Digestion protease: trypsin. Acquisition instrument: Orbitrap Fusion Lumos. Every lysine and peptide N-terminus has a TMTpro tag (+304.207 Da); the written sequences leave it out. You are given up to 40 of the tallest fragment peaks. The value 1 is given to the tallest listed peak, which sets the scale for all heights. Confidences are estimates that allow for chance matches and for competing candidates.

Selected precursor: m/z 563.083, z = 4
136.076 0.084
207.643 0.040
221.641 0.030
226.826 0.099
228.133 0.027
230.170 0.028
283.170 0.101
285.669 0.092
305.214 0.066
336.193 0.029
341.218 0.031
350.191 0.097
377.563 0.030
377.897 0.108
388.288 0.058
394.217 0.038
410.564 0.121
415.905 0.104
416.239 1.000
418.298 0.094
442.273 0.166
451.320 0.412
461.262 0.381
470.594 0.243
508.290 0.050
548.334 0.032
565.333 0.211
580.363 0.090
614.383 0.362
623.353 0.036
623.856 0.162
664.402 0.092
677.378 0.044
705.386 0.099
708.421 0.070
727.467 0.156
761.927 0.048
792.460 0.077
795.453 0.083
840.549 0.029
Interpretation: HQEKDYLLYK
Confidence: 0.99
Elemental formula: C86[13C]21H168N18[15N]6O27; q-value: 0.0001; Neutral mass: 2248.303 Da; Order not fixed by the main ion series: none
Fragment matches:
Y immonium 136.08
b1(2+) 221.64
b2(2+) 285.67
intact tag 305.21
b3(2+) 350.19
b4(3+) 377.90
b5(3+) 416.24
b1 442.27
y1 451.32
b6(3+) 470.59
b7(3+) 508.29
int(KD) 548.33
y2 614.38
b5(2+) 623.86
int(EKD) 677.38
b6(2+) 705.39
y3 727.47
b7(2+) 761.93
y4 840.55